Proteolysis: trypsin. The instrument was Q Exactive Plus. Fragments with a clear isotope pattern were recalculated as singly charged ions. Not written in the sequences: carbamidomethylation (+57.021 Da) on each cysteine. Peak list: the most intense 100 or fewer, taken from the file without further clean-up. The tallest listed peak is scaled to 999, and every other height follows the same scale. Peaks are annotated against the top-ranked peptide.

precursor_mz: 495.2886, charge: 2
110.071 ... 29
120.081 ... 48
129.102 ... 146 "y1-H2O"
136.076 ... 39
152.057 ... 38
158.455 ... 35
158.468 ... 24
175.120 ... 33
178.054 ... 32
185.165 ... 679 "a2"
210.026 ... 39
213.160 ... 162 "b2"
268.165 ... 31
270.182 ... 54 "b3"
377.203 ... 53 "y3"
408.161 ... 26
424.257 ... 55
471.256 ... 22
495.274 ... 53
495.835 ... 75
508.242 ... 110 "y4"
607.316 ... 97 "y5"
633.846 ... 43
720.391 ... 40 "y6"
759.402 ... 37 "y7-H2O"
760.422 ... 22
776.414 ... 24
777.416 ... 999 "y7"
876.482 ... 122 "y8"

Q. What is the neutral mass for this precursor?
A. Multiplying (m/z − 1.00728) by 2 gives a neutral mass of 988.563 Da.

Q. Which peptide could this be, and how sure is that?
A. LVGLVMTEK
Reliability: near certain, 99%

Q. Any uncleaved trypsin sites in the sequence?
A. No site was missed.

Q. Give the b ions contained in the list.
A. b2 and b3.